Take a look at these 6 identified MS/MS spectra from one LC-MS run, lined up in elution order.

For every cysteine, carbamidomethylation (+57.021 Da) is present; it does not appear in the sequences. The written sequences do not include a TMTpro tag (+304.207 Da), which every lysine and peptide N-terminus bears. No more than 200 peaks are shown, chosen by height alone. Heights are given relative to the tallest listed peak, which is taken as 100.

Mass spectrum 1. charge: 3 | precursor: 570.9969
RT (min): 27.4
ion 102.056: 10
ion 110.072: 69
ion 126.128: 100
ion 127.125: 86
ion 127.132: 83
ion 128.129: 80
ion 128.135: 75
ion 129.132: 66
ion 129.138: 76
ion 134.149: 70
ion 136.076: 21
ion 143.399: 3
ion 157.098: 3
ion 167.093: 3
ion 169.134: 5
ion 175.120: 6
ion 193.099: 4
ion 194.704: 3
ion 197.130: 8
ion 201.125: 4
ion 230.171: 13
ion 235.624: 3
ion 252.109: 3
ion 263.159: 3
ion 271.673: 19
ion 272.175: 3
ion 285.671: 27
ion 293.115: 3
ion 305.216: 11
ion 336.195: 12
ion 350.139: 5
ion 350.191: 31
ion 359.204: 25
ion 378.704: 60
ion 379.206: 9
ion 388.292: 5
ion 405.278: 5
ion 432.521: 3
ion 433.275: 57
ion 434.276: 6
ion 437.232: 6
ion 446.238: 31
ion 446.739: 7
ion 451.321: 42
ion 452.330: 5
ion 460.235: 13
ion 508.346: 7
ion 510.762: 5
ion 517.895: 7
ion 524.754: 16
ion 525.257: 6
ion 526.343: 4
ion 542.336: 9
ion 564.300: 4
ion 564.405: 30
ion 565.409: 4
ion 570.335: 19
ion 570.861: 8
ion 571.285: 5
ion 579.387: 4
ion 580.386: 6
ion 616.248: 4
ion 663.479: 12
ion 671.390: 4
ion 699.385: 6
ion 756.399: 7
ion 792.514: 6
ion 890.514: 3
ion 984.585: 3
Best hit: QHEGYEVLK
Chance of being right: 99%
Explained intensity: 81%; Species: Mus musculus; Measured neutral mass: 1709.969 Da; Residues whose order the peaks leave open: none
Labelled peaks: 102.056 = E immonium, 110.072 = H immonium, 126.128 = reporter, 127.125 = reporter, 127.132 = reporter, 128.129 = reporter, 128.135 = reporter, 129.132 = reporter, 129.138 = reporter, 134.149 = reporter, 136.076 = Y immonium, 285.671 = b2++, 293.115 = internal-YE, 305.216 = intact tag, 350.139 = internal-EGY, 350.191 = b3++, 378.704 = b4++, 379.206 = b4++ isotope, 405.278 = a1, 433.275 = b1, 434.276 = b1 isotope, 451.321 = y1, 460.235 = b5++, 524.754 = b6++, 525.257 = b6++ isotope, 542.336 = a2, 564.405 = y2, 565.409 = y2 isotope, 663.479 = y3, 699.385 = b3, 756.399 = b4, 792.514 = y4

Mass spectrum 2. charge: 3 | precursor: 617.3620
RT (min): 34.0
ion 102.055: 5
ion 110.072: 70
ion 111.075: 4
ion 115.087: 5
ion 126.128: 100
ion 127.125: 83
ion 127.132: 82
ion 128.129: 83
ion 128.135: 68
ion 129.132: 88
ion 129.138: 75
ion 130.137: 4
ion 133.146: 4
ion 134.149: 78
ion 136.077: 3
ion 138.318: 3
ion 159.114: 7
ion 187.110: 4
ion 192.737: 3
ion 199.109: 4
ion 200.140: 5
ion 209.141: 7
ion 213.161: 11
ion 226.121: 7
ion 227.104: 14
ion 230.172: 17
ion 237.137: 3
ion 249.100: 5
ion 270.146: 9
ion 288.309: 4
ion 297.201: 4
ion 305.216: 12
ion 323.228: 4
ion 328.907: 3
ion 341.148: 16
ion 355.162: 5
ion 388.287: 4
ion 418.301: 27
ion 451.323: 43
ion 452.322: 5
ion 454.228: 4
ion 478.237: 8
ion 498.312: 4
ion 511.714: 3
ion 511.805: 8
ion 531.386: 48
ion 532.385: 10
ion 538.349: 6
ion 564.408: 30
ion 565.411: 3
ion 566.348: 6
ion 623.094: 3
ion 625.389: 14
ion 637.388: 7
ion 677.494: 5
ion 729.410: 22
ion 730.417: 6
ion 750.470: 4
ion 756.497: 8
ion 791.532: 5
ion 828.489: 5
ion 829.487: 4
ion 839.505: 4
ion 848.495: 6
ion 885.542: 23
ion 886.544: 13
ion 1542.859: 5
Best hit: LLPQEHVYDK
Chance of being right: 99%
Explained intensity: 81%; Species: Mus musculus; Measured neutral mass: 1849.064 Da; Residues whose order the peaks leave open: P3-Q4
Labelled peaks: 102.055 = E immonium, 110.072 = H immonium, 111.075 = H immonium isotope, 126.128 = reporter, 127.125 = reporter, 127.132 = reporter, 128.129 = reporter, 128.135 = reporter, 129.132 = reporter, 129.138 = reporter, 130.137 = reporter, 133.146 = reporter, 134.149 = reporter, 136.077 = Y immonium, 209.141 = internal-HV-CO, 226.121 = internal-PQ, 237.137 = internal-HV, 305.216 = intact tag, 355.162 = internal-PQE, 418.301 = b1, 451.323 = y1, 452.322 = y1 isotope, 511.805 = b6++, 531.386 = b2, 532.385 = b2 isotope, 566.348 = y2, 729.410 = y3, 730.417 = y3 isotope, 756.497 = b4, 828.489 = y4, 829.487 = y4 isotope, 885.542 = b5, 886.544 = b5 isotope

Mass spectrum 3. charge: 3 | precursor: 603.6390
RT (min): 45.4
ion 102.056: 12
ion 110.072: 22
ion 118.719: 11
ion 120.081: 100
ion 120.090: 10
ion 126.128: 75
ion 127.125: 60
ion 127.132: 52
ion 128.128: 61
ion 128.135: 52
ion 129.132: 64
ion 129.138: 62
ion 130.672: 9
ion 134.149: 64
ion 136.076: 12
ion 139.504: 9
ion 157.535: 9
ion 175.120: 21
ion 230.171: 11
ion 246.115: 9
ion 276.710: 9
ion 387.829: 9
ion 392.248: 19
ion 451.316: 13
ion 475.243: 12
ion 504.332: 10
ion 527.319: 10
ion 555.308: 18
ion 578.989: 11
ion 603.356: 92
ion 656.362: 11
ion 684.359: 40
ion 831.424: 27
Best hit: SYEFFNELYHR
Chance of being right: 99%
Explained intensity: 79%; Species: Mus musculus; Measured neutral mass: 1807.895 Da; Residues whose order the peaks leave open: F5-L8, Y9-H10
Labelled peaks: 102.056 = E immonium, 110.072 = H immonium, 120.081 = F immonium, 126.128 = reporter, 127.125 = reporter, 127.132 = reporter, 128.128 = reporter, 128.135 = reporter, 129.132 = reporter, 129.138 = reporter, 134.149 = reporter, 136.076 = Y immonium, 175.120 = y1, 392.248 = b1, 475.243 = y3, 527.319 = a2, 555.308 = b2, 656.362 = a3, 684.359 = b3, 831.424 = b4

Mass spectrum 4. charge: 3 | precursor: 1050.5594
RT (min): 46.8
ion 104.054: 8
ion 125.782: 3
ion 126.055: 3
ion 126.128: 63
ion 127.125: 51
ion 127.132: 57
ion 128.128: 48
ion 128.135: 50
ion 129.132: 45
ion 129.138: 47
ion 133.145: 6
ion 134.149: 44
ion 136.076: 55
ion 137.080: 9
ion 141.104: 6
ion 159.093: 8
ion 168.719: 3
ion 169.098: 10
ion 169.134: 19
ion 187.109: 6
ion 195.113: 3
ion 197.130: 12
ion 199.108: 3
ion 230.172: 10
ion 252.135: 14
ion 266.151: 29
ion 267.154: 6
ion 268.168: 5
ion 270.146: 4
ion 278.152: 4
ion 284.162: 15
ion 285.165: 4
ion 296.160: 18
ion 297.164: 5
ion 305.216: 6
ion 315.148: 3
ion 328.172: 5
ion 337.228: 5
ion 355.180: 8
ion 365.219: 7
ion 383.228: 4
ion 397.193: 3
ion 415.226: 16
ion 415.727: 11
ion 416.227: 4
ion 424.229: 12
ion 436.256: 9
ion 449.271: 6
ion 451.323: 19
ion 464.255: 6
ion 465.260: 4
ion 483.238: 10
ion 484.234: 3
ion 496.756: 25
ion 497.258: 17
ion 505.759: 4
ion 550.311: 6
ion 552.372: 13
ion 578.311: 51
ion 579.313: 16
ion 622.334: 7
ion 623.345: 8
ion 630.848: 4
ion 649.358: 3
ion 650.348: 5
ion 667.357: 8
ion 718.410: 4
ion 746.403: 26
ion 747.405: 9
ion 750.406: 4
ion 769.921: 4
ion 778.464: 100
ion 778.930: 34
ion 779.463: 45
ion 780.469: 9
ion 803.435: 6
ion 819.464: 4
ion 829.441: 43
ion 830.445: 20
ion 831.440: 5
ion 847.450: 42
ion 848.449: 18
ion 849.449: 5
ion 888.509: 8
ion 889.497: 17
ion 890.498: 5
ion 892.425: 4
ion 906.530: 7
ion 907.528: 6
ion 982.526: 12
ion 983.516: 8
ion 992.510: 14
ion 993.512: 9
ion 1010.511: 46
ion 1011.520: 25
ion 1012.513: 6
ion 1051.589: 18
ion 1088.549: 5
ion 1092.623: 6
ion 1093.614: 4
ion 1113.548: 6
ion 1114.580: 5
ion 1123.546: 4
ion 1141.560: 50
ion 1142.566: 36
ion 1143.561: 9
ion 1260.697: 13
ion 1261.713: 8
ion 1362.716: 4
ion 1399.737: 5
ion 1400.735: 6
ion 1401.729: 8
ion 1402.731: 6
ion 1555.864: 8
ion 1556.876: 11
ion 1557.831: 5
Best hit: GSEPATYMPVSVAPPTPAWQPETK
Chance of being right: 99%
Explained intensity: 83%; Species: Mus musculus; Measured neutral mass: 3148.656 Da; Residues whose order the peaks leave open: G1-S2, P4-A5, P9-A13, P14-T16, P17-A18, P21-E22
Labelled peaks: 104.054 = M immonium, 126.128 = reporter, 127.125 = reporter, 127.132 = reporter, 128.128 = reporter, 128.135 = reporter, 129.132 = reporter, 129.138 = reporter, 133.145 = reporter, 134.149 = reporter, 136.076 = Y immonium, 137.080 = Y immonium isotope, 141.104 = internal-PA-CO, 159.093 = W immonium, 169.098 = internal-PA, 169.134 = internal-PV-CO, 187.109 = internal-VS, 195.113 = internal-PP, 197.130 = internal-PV, 199.108 = internal-PT, 252.135 = internal-PAT-H2O, 266.151 = internal-APP, 267.154 = internal-APP isotope, 268.168 = internal-VAP, 270.146 = internal-PAT, 278.152 = internal-PPT-H2O, 284.162 = internal-PVS, 285.165 = internal-PVS isotope, 296.160 = internal-PPT, 297.164 = internal-PPT isotope, 305.216 = intact tag, 315.148 = internal-WQ, 328.172 = internal-MPV, 355.180 = internal-PAW, 365.219 = internal-VAPP, 383.228 = internal-PVSV, 449.271 = b2, 451.323 = y1, 464.255 = internal-PPTPA, 465.260 = internal-PPTPA isotope, 483.238 = internal-PAWQ, 550.311 = a3, 552.372 = y2, 578.311 = b3, 579.313 = b3 isotope, 622.334 = y8-NH3++, 630.848 = y8++, 718.410 = a5, 746.403 = b5, 747.405 = b5 isotope, 769.921 = y11-NH3++, 778.464 = y4, 779.463 = y4 isotope, 780.469 = y4 2nd isotope, 829.441 = b6-H2O, 830.445 = b6-H2O isotope, 847.450 = b6, 848.449 = b6 isotope, 849.449 = b6 2nd isotope, 888.509 = y5-H2O, 889.497 = y5-NH3, 890.498 = y5-NH3 isotope, 906.530 = y5, 907.528 = y5 isotope, 982.526 = a7, 992.510 = b7-H2O, 993.512 = b7-H2O isotope, 1010.511 = b7, 1011.520 = b7 isotope, 1092.623 = y6, 1123.546 = b8-H2O, 1141.560 = b8, 1142.566 = b8 isotope, 1143.561 = b8 2nd isotope, 1260.697 = y8, 1555.864 = y11, 1556.876 = y11 isotope

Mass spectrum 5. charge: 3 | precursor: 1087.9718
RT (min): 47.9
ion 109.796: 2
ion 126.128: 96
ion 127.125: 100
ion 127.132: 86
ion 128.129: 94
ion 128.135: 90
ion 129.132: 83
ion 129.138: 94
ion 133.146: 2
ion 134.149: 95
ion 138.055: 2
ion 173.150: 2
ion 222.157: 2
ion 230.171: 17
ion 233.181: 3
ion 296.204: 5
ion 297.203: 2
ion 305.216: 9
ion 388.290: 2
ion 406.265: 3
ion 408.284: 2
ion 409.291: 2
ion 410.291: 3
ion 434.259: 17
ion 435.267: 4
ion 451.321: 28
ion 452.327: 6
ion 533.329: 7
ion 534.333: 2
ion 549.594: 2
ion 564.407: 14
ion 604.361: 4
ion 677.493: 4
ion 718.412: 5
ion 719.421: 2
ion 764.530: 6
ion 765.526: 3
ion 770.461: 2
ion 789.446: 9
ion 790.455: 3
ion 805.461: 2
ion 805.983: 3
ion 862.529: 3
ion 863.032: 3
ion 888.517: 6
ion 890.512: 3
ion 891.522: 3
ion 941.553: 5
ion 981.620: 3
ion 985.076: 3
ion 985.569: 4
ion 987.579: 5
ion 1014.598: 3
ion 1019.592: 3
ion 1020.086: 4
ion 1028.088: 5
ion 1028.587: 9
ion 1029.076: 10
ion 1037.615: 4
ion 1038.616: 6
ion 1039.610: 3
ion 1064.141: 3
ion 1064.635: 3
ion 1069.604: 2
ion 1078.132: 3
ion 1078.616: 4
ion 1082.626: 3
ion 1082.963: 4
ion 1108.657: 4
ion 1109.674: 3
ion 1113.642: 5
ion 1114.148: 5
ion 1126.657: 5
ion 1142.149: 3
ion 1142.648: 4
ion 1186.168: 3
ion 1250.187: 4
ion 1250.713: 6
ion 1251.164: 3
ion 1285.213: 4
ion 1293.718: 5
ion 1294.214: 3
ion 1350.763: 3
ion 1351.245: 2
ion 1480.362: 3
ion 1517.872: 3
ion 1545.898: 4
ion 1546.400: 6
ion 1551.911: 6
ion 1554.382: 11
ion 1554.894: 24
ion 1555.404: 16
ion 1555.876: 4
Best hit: EVANAVVRPLGQALGTSSVAGSESLLK
Chance of being right: 90%
Explained intensity: 78%; Species: Mus musculus; Measured neutral mass: 3260.894 Da; Residues whose order the peaks leave open: R8-A13, L14-G15, T16-S18, G21-E23
Labelled peaks: 126.128 = reporter, 127.125 = reporter, 127.132 = reporter, 128.129 = reporter, 128.135 = reporter, 129.132 = reporter, 129.138 = reporter, 133.146 = reporter, 134.149 = reporter, 305.216 = intact tag, 406.265 = a1, 434.259 = b1, 435.267 = b1 isotope, 451.321 = y1, 452.327 = y1 isotope, 533.329 = b2, 534.333 = b2 isotope, 564.407 = y2, 604.361 = b3, 677.493 = y3, 718.412 = b4, 719.421 = b4 isotope, 764.530 = y4, 765.526 = y4 isotope, 789.446 = b5, 790.455 = b5 isotope, 805.461 = b13++, 888.517 = b6, 890.512 = b15++, 987.579 = b7, 1019.592 = y7-H2O, 1028.088 = b18++, 1028.587 = b18++ isotope, 1037.615 = y7, 1108.657 = y8, 1126.657 = b8-NH3

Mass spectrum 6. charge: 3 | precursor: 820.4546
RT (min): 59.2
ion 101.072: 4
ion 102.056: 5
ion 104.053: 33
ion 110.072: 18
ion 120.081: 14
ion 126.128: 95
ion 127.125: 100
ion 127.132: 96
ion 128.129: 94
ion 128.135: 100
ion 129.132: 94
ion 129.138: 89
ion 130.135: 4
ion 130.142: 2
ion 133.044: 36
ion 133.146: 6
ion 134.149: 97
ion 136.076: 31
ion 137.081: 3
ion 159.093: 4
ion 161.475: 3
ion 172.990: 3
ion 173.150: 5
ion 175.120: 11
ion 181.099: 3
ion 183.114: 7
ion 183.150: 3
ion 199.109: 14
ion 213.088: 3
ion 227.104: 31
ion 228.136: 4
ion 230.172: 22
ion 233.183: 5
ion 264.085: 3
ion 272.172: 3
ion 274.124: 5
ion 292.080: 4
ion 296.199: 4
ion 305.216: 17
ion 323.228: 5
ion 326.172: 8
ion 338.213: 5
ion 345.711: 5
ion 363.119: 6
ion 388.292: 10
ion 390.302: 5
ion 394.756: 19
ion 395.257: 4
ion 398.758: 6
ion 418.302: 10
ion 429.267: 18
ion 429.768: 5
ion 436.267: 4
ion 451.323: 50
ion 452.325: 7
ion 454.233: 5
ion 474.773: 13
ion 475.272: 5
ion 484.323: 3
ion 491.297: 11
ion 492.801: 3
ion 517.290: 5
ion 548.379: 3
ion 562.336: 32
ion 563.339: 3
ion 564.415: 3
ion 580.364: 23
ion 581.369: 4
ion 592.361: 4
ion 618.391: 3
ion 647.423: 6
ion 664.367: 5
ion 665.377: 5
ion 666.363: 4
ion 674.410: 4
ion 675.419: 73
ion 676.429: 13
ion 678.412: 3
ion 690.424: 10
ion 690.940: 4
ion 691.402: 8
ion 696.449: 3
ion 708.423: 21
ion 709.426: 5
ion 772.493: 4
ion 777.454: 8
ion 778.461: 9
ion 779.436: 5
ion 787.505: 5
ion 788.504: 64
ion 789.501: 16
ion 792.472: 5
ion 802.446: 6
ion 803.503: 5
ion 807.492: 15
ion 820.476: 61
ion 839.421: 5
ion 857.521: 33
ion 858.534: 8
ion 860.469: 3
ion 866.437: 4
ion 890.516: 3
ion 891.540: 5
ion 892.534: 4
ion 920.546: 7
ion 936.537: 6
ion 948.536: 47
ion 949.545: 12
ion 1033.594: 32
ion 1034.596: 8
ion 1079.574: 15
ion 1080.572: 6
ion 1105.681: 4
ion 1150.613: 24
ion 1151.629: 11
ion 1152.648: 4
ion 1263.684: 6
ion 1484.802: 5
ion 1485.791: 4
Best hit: WALLCMALYPEVQEK
Chance of being right: 99%
Explained intensity: 75%; Species: Mus musculus; Measured neutral mass: 2458.342 Da; Residues whose order the peaks leave open: none
Labelled peaks: 101.072 = Q immonium, 102.056 = E immonium, 104.053 = M immonium, 126.128 = reporter, 127.125 = reporter, 127.132 = reporter, 128.129 = reporter, 128.135 = reporter, 129.132 = reporter, 129.138 = reporter, 130.135 = reporter, 130.142 = reporter, 133.044 = C(cam) immonium, 133.146 = reporter, 134.149 = reporter, 136.076 = Y immonium, 137.081 = Y immonium isotope, 159.093 = W immonium, 199.109 = internal-PE-CO, 227.104 = internal-PE, 228.136 = internal-VQ, 264.085 = internal-CM-CO, 274.124 = internal-LC, 292.080 = internal-CM, 305.216 = intact tag, 326.172 = internal-PEV, 345.711 = y3-H2O++, 363.119 = internal-CMA, 451.323 = y1, 452.325 = y1 isotope, 454.233 = internal-PEVQ, 491.297 = b1, 562.336 = b2, 563.339 = b2 isotope, 580.364 = y2, 581.369 = y2 isotope, 647.423 = a3, 675.419 = b3, 691.402 = y3-NH3, 708.423 = y3, 709.426 = y3 isotope, 788.504 = b4, 789.501 = b4 isotope, 807.492 = y4, 920.546 = a5, 936.537 = y5, 948.536 = b5, 949.545 = b5 isotope, 1033.594 = y6, 1034.596 = y6 isotope, 1079.574 = b6, 1080.572 = b6 isotope, 1150.613 = b7, 1263.684 = b8

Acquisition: Source species: Mus musculus. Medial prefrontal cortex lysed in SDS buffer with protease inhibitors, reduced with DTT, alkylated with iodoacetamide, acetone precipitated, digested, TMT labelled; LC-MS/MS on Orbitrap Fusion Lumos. Digestion was done with trypsin. Instrument: Orbitrap Fusion Lumos.